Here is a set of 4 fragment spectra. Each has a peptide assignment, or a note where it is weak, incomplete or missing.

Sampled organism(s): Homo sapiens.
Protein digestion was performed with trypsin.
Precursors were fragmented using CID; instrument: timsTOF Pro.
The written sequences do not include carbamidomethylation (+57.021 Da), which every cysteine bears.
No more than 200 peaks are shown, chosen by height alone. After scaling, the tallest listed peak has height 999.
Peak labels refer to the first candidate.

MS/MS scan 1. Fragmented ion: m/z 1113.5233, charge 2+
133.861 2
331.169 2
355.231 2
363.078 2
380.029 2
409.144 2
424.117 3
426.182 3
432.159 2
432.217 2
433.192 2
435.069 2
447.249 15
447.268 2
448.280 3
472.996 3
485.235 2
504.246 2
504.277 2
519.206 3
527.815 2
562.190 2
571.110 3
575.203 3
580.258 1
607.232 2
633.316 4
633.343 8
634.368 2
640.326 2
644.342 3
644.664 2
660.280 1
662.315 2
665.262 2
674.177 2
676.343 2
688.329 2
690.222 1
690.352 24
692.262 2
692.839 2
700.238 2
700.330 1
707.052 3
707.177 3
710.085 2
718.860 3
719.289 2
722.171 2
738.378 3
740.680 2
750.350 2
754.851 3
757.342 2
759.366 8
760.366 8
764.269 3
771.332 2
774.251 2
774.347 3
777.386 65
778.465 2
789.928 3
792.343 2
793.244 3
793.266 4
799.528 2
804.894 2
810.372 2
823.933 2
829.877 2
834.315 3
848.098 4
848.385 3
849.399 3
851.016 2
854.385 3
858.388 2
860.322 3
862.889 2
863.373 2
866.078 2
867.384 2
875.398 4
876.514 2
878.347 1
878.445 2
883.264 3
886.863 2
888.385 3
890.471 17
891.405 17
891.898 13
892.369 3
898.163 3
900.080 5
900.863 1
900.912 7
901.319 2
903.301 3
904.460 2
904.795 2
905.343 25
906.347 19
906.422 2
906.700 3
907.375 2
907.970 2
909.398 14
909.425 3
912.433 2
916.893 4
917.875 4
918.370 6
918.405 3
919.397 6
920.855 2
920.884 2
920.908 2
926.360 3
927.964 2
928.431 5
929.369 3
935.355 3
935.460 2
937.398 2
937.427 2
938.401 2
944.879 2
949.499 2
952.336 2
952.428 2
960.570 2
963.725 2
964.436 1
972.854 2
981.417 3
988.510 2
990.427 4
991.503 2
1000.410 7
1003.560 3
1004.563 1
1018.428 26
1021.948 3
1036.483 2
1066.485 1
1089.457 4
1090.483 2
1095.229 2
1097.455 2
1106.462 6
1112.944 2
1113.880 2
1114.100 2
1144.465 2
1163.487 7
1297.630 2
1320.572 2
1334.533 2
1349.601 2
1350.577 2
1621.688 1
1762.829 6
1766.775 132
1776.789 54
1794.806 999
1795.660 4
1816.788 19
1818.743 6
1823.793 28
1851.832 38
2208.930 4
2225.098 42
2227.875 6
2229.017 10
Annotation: none
Leading candidate: no confident match

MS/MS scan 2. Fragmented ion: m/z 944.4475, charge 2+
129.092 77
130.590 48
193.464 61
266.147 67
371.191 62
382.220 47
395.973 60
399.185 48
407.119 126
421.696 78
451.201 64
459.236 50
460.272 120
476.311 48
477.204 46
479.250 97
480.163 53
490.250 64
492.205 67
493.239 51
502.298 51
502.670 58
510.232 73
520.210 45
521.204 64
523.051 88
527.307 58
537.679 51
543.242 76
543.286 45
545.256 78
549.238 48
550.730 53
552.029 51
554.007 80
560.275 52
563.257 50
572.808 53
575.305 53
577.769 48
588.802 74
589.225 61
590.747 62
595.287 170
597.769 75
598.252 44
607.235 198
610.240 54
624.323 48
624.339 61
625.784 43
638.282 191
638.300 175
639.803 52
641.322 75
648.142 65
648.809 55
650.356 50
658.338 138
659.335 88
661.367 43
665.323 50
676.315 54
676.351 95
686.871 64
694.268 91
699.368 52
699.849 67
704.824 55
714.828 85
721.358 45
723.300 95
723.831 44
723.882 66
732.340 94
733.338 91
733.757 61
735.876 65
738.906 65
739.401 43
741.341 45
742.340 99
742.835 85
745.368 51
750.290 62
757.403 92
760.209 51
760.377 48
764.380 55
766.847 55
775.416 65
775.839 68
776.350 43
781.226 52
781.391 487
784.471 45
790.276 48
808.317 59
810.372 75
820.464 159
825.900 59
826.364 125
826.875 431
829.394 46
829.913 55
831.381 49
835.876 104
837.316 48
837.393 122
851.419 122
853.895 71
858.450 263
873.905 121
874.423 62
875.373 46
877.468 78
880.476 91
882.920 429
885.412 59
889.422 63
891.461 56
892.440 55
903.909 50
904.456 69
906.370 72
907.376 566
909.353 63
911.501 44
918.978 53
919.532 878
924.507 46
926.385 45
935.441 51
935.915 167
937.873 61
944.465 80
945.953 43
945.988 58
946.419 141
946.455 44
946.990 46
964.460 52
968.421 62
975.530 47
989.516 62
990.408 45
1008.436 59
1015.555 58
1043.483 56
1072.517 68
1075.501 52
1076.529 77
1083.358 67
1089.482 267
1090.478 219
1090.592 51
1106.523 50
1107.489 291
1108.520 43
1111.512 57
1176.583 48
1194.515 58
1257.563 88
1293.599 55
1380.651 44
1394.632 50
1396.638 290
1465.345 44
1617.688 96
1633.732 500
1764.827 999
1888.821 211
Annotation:
* 407.119 = b4
* 492.205 = a5
* 520.210 = b5
* 589.225 = b6-H2O
* 595.287 = y6
* 607.235 = b6
* 676.351 = y7-H2O
* 694.268 = b7
* 781.391 = y8
* 808.317 = b8
* 880.476 = y9
* 907.376 = b9
* 935.441 = precursor-H2O 2+
* 935.915 = precursor-NH3 2+
* 990.408 = b10-H2O
* 1008.436 = b10
* 1089.482 = b11-H2O
* 1090.478 = b11-H2O M+1
* 1107.489 = b11
* 1176.583 = y12-H2O
* 1194.515 = b12
* 1293.599 = b13
* 1394.632 = b14
* 1764.827 = b18-H2O
Leading candidate: M(ox)SGDLSSNVTVSVTSSTIS (0.99)
Chemical formula: C75H130N20O34S | Cleavages seen: 11 of 18 | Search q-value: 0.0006 | Source protein: Keratin, type II cytoskeletal 2 epidermal (KRT2, P35908)

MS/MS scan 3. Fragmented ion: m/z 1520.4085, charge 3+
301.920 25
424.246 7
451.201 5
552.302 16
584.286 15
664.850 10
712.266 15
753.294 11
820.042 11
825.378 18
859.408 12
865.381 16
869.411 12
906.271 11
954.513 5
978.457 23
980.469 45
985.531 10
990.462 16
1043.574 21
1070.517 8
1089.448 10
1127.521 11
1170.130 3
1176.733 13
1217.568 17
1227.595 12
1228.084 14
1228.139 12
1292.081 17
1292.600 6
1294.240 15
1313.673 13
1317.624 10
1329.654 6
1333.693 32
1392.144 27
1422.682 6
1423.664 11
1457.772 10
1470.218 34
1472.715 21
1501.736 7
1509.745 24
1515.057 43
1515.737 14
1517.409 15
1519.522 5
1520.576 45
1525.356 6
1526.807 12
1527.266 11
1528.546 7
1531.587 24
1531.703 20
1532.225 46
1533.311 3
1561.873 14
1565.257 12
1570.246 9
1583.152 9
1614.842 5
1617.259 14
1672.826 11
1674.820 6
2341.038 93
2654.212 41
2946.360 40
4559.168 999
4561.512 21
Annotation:
* 1127.521 = y19 2+
* 1227.595 = y21 2+
* 1292.081 = y22 2+
* 1329.654 = b11
* 1501.736 = b13
* 1565.257 = y27 2+
* 1614.842 = b14
* 2341.038 = y20
* 2654.212 = y23
* 4559.168 = precursor
Leading candidate: LDNLQQEIDFLTALYQAELSQMQTQISETNVILSM(diox)DNNR (0.20) / LDNLQQEIDFLTALYQAELSQM(diox)QTQISETNVILSMDNNR (0.15)

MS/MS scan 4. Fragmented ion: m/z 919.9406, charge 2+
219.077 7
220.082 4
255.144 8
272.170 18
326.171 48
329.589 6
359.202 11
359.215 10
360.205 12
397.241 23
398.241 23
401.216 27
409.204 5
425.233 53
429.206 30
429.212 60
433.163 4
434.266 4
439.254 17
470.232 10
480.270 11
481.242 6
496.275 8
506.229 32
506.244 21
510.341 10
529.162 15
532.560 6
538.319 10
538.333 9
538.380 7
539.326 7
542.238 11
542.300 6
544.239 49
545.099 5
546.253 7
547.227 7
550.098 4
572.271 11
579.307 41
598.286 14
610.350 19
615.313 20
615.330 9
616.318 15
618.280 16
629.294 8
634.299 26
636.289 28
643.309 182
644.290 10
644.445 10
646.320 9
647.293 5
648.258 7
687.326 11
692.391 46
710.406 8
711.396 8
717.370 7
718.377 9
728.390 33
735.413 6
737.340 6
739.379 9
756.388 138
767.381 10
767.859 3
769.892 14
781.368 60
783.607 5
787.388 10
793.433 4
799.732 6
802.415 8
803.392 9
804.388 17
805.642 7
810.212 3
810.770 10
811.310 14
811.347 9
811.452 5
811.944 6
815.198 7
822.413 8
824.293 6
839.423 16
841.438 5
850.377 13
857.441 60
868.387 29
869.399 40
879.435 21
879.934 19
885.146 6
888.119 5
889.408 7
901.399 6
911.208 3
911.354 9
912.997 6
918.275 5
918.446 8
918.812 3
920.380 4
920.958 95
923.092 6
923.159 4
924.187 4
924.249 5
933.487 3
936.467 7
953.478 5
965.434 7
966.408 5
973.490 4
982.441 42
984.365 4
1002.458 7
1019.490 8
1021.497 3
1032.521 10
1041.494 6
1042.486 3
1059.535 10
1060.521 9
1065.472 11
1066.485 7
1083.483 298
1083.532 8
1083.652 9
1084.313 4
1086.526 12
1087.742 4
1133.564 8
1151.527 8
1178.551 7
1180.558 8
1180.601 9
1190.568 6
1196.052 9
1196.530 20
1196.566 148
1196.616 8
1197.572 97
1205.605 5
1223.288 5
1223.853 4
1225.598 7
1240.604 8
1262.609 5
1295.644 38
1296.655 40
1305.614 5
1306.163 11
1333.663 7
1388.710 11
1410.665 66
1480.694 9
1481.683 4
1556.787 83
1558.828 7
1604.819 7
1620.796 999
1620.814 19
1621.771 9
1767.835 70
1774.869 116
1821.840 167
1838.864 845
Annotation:
* 255.144 = y2-NH3
* 272.170 = y2
* 401.216 = y3
* 643.309 = y6-NH3
* 756.388 = y7-NH3
* 1002.458 = y9-NH3
* 1019.490 = y9
* 1065.472 = b9
* 1066.485 = b9 M+1
* 1178.551 = b10
* 1480.694 = y13-H2O
Leading candidate: IPEMGKYMDITGTEPR with an M+1 precursor (0.35)